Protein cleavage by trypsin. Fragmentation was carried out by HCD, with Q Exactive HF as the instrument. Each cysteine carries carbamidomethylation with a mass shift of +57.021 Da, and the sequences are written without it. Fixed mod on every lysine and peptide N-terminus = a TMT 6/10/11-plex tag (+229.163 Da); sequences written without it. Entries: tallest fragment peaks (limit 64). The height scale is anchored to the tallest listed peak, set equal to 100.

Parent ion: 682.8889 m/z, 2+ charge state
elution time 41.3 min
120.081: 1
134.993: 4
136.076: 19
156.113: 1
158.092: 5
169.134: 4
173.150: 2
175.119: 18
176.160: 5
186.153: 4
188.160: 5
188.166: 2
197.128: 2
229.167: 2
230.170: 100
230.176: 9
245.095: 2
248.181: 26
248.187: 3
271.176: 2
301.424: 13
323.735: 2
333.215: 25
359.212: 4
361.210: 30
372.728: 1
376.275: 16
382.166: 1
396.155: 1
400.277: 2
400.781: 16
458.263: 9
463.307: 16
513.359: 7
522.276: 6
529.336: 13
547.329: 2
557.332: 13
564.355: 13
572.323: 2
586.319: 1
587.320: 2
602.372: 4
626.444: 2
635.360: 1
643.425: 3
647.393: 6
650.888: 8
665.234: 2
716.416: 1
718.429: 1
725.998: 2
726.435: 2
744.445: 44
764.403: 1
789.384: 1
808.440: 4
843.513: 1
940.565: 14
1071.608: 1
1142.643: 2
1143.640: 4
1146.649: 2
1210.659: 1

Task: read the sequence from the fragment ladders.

The precursor, m/z 682.8889 with charge state 2+, has neutral mass 1363.763 Da.

y ladder from the C-terminus, baseline water + proton = 19.018:
y1 376.275: +357.257 = K(+229.16)
y2 463.307: +87.032 = S
y3 564.355: +101.048 = T
y5 808.440: +244.085 = tentatively D + E, or M(+15.99) + P, order unknown
Remaining mass between the last y ion and MH+: 556.33 = an unread stretch

Here is the b series, read from the N-terminus and starting from a proton (1.007):
b1 361.210: +360.203 = M with the terminal +229.16
b2 458.263: +97.053 = P
b3 557.332: +99.069 = V

Combined: MPV[244.085 Da]TSK. These steps give only the mass of each gap.

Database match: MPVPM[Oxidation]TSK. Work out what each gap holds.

244.085: PM[Oxidation], 244.088 by calculation
Calculated mass 1363.761 Da; observed 1363.763 Da.

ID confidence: almost certain, 99%
Peaks accounted for: {"230.170": "whole tag", "744.445": "y5-CH4SO+", "361.210": "b1+", "333.215": "a1+", "463.307": "y2+", "376.275": "y1+", "940.565": "y7-CH4SO+", "564.355": "y3+", "529.336": "a3+", "557.332": "b3+", "458.263": "b2+", "650.888": "parent-CH4SO++", "647.393": "y4-CH4SO+", "808.440": "y5+", "547.329": "y3-NH3+", "843.513": "y6-CH4SO+"}